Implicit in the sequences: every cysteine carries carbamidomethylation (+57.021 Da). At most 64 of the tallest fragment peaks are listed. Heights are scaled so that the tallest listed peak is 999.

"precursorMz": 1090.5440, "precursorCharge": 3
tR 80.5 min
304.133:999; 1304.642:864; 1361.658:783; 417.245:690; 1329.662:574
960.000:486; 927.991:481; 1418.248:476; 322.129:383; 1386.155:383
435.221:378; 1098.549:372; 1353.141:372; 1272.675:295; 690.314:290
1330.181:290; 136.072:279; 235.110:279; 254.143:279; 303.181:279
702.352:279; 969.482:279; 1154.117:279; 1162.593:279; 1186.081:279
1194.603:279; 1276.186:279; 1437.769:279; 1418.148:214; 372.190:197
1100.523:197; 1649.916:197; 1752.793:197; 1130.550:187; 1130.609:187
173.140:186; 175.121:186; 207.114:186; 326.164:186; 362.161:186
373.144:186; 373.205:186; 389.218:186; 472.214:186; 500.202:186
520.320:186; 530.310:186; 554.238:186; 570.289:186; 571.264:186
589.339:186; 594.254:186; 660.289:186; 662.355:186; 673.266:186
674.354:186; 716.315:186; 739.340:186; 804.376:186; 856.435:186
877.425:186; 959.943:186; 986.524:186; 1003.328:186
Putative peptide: YASILNGYQNQVTSM(+15.99)EQQLVQLRGDLER
P(correct): 90%
Monoisotopic mass: 3268.6146 Da; Precursor error: -1.4 ppm; Matched intensity: 45%; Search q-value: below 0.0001; Observed mass: 3268.610 Da; Residues the ladder does not order: Y1-A2, S3-I4, G7-Y8, N10-V12, T13-V20, Q21-L22, R23-D25, L26-E27
Ions assigned: 175.121 y1, 207.114 a2, 235.110 b2, 304.133 b3-H2O, 373.205 y6²⁺, 417.245 y3, 435.221 b4, 662.355 b6, 702.352 b7-NH3, 927.991 y16-CH4SO²⁺, 960.000 y16²⁺, 986.524 y8, 1130.550 y19²⁺, 1186.081 y20-NH3²⁺, 1194.603 y20²⁺, 1304.642 y22²⁺, 1329.662 y23-CH4SO²⁺, 1353.141 y23-NH3²⁺, 1361.658 y23²⁺, 1437.769 y12-NH3

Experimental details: In terms of species, the sample is from Cyprinus carpio. Sample conditions: material: skin mucus; treatment: Ichthyophthirius multifiliis exposure by cohabitation; time: 9 days post-exposure; group: exposed 9 days. Digestion enzyme: trypsin. The measurements were made on TripleTOF 5600.